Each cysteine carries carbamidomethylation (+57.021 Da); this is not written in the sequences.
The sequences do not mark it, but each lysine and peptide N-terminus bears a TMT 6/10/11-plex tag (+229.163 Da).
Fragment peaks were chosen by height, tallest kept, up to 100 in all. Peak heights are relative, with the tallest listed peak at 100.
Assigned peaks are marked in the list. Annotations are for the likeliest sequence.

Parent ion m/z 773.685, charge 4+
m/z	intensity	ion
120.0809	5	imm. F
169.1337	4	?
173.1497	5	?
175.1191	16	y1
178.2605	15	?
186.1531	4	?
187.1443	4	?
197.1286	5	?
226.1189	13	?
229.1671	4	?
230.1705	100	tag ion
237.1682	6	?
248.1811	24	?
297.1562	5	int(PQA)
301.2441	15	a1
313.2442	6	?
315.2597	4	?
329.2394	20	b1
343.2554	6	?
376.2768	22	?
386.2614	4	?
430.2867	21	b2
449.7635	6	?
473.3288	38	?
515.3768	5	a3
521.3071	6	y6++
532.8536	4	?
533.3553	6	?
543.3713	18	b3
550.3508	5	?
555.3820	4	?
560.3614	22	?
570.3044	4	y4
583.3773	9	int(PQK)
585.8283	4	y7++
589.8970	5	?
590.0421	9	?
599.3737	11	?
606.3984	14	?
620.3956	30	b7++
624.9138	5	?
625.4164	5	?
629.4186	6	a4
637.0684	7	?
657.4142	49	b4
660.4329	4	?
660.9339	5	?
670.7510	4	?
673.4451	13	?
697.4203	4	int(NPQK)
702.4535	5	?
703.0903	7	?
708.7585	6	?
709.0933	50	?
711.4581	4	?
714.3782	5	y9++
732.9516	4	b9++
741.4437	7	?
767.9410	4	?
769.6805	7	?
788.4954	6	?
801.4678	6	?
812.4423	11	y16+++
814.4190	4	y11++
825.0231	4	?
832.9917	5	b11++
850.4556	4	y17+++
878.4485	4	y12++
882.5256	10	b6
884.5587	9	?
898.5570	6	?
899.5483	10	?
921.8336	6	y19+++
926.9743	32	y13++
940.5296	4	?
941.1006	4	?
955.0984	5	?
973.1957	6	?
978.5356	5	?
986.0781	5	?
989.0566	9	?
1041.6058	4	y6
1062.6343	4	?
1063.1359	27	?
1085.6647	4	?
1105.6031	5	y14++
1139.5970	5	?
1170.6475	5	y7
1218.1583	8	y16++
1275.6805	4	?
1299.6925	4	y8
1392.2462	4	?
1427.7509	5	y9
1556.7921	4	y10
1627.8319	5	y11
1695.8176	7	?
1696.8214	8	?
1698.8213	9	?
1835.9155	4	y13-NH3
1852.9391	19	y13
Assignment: VTLNPQKPQAEQEENKFTFR [99%]
Modifications: only the fixed ones; Cleavages seen: 15 of 19; Order taken from the database: P5-Q6, N15-K16, F17-F19

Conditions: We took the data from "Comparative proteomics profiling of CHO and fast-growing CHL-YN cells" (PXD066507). The sample was prepared from Cricetulus griseus. Sample conditions: tmt channels: CHO-K1-IgG cells, CHL-YN-IgG cells, lung tissue (triplicates); fraction: 24. Protein digestion was performed with trypsin. Mass spectrometer Orbitrap Fusion Lumos, fragmentation HCD.